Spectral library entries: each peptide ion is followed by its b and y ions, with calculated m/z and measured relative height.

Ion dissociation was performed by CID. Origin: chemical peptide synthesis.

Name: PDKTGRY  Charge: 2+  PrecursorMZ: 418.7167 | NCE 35
182.08 <8> y1; 213.09 <38> b2; 312.68 <50> y5²⁺; 328.18 <21> b6²⁺; 338.18 <8> y2;
341.18 <23> b3; 370.19 <29> y6²⁺; 395.20 <40> y3; 442.23 <10> b4; 496.25 <100> y4;
624.35 <77> y5; 655.35 <8> b6; 739.37 <29> y6

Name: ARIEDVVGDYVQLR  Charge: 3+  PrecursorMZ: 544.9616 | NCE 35
171.12 <2> b3²⁺; 175.12 <12> y1; 228.15 <2> b2; 235.64 <5> b4²⁺; 258.17 <6> y4²⁺;
288.20 <23> y2; 293.15 <1> b5²⁺; 339.70 <20> y5²⁺; 341.23 <5> b3; 342.69 <11> b6²⁺;
392.22 <81> b7²⁺; 397.21 <20> y6²⁺; 416.26 <93> y3; 420.73 <29> b8²⁺; 425.72 <74> y7²⁺;
470.27 <11> b4; 475.26 <60> y8²⁺; 478.25 <38> b9²⁺; 515.33 <100> y4; 524.79 <14> y9²⁺;
559.78 <65> b10²⁺; 582.31 <6> y10²⁺; 585.30 <13> b5; 609.31 <98> b11²⁺; 646.83 <12> y11²⁺;
673.34 <41> b12²⁺; 678.39 <36> y5; 684.37 <93> b6; 703.37 <13> y12²⁺; 729.88 <36> b13²⁺;
781.42 <3> y13²⁺; 783.44 <53> b7; 793.42 <24> y6; 840.46 <12> b8; 850.44 <94> y7;
949.51 <5> y8; 955.48 <18> b9; 1118.55 <8> b10

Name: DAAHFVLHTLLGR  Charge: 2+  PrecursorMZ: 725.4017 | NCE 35
232.14 <4> y2; 345.22 <8> y3; 348.71 <3> y6²⁺; 377.70 <4> b7²⁺; 395.17 <21> b4;
405.25 <1> y7²⁺; 446.23 <1> b8²⁺; 454.79 <2> y8²⁺; 458.31 <10> y4; 496.75 <6> b9²⁺;
528.32 <7> y9²⁺; 542.24 <44> b5; 553.29 <3> b10²⁺; 559.36 <32> y5; 596.85 <83> y10²⁺;
609.84 <3> b11²⁺; 632.37 <29> y11²⁺; 638.35 <2> b12²⁺; 641.30 <46> b6; 667.89 <87> y12²⁺;
696.42 <76> y6; 754.39 <29> b7; 809.50 <84> y7; 891.45 <16> b8; 908.57 <100> y8;
992.49 <6> b9; 1055.64 <83> y9; 1105.58 <4> b10; 1192.69 <4> y10; 1218.66 <8> b11;
1275.68 <3> b12

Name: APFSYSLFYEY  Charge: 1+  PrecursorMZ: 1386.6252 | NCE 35
566.26 <5> b5; 653.29 <5> b6; 766.38 <16> b7; 821.37 <1> y6; 913.45 <31> b8;
984.43 <2> y7; 1071.47 <2> y8; 1076.51 <46> b9; 1205.55 <100> b10; 1218.54 <5> y9

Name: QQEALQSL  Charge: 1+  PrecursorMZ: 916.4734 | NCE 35
347.19 <11> y3; 386.17 <8> b3; 457.20 <11> b4; 460.28 <5> y4; 531.31 <9> y5;
570.29 <42> b5; 660.36 <20> y6; 698.35 <82> b6; 785.38 <100> b7; 788.41 <5> y7

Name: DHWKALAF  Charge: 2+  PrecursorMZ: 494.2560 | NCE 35
166.09 <54> y1; 237.12 <29> y2; 253.09 <96> b2; 350.21 <5> y3; 368.21 <6> y6²⁺;
376.20 <12> b6²⁺; 411.72 <75> b7²⁺; 421.24 <29> y4; 436.74 <77> y7²⁺; 439.17 <25> b3;
549.34 <30> y5; 567.27 <5> b4; 638.30 <15> b5; 735.42 <100> y6; 751.39 <35> b6;
822.43 <43> b7

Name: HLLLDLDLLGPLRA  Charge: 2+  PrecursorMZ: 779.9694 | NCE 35
246.16 <1> y2; 251.15 <26> b2; 364.23 <12> b3; 456.29 <18> y4; 477.32 <11> b4;
513.31 <57> y5; 592.35 <22> b5; 626.40 <21> y6; 705.43 <13> b6; 735.45 <54> b13²⁺;
739.48 <46> y7; 820.46 <30> b7; 854.51 <23> y8; 933.54 <19> b8; 967.59 <33> y9;
1046.62 <48> b9; 1082.62 <43> y10; 1103.65 <17> b10; 1195.70 <51> y11; 1308.79 <100> y12;
1313.78 <2> b12; 1421.87 <11> y13

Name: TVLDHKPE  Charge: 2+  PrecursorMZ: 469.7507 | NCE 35
201.12 <30> b2; 245.11 <18> y2; 255.64 <5> y4²⁺; 313.15 <2> y5²⁺; 314.21 <4> b3;
369.69 <100> y6²⁺; 373.21 <9> y3; 396.22 <3> b7²⁺; 419.23 <9> y7²⁺; 429.23 <7> b4;
510.27 <20> y4; 566.29 <7> b5; 625.29 <21> y5; 694.39 <17> b6; 738.38 <57> y6

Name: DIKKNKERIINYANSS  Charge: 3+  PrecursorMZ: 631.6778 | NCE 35
193.08 <2> y2; 307.12 <2> y3; 563.34 <2> b9²⁺; 599.35 <2> b5; 619.88 <37> b10²⁺;
676.90 <7> b11²⁺; 758.44 <26> b12²⁺; 768.91 <3> y13²⁺; 793.95 <85> b13²⁺; 832.96 <6> y14²⁺;
850.98 <100> b14²⁺; 894.49 <25> b15²⁺

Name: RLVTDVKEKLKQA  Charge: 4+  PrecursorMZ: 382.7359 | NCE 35
185.13 <1> b3²⁺; 230.15 <2> y4²⁺; 270.19 <9> b2; 271.50 <2> b7³⁺; 294.20 <2> y5²⁺;
314.52 <1> b8³⁺; 315.20 <100> y8³⁺; 346.21 <3> y3; 353.54 <5> y9³⁺; 358.72 <2> y6²⁺;
369.26 <13> b3; 422.77 <7> y7²⁺; 437.61 <2> b11³⁺; 457.95 <11> y12³⁺; 459.29 <2> y4;
470.31 <2> b4; 471.27 <2> b8²⁺; 472.30 <12> y8²⁺; 480.30 <11> b12³⁺; 529.81 <12> y9²⁺;
535.32 <14> b9²⁺; 580.34 <17> y10²⁺; 585.34 <28> b5; 587.39 <3> y5

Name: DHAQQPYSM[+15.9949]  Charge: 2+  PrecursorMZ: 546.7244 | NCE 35
166.05 <5> y1; 253.09 <21> y2; 324.13 <1> b3; 416.15 <3> y3; 452.19 <12> b4;
464.20 <4> b8²⁺; 513.20 <100> y4; 580.25 <98> b5; 641.26 <10> y5; 677.30 <3> b6;
840.36 <33> y7; 927.40 <16> b8